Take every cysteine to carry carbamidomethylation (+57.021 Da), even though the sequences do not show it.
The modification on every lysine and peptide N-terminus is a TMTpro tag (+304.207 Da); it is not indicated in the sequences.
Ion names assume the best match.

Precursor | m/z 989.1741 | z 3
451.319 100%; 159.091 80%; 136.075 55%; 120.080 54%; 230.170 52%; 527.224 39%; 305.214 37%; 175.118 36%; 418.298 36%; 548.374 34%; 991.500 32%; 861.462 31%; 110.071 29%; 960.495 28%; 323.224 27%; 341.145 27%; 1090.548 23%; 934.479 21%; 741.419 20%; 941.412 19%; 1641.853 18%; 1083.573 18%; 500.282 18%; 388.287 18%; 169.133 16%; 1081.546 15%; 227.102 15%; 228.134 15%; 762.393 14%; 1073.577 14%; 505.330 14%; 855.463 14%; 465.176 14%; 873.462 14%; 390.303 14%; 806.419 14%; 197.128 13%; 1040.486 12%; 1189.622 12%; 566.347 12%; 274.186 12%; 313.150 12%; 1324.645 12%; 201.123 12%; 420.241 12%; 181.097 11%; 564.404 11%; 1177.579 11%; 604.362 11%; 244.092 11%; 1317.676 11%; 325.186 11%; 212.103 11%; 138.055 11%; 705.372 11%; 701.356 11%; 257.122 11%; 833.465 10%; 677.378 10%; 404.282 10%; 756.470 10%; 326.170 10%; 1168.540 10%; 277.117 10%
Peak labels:
* 175.118 = y1 +R
* 274.186 = y2 +V
* 500.282 = y4 +PE
* 701.356 = y6 +SN
* 1090.548 = y9 +EFI
* 1189.622 = y10 +V
* 1317.676 = y11 +Q
* 1641.853 = y14 +PVQ
* 418.298 = b1 +L
* 505.330 = b2 +S
* 677.378 = b4 +DG
* 806.419 = b5 +E
* 934.479 = b6 +Q
* 991.500 = b7 +G
* 1177.579 = b8 +W
* 1324.645 = b9 +F
* 390.303 = a1
* 325.186 = internal PVQ
* 326.170 = internal PEV
* 341.145 = internal NPE
* 120.080 = immonium F
* 159.091 = immonium W
* 305.214 = tag ion
Likeliest peptide: LSDGEQGWFPVQQVEFISNPEVR
Match probability: 0.99
Chemical formula: C128[13C]7H202N32[15N]2O41; Calculated mass: 2964.4942 Da; Error: +2.1 ppm; Matched intensity: 39%; Cleavages seen: 15 of 22; Protein's organism: Mus musculus; Observed mass: 2964.500 Da; Order not shown by the fragments: D3-G4, P10-Q12, E15-I17, S18-N19, P20-E21

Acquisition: In terms of species, the sample is from Mus musculus. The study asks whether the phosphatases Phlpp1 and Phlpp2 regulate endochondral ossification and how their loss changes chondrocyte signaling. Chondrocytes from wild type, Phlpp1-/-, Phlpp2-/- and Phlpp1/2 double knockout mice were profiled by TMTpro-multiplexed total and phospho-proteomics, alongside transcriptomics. The digesting enzyme was trypsin. Data were collected on Orbitrap Fusion Lumos.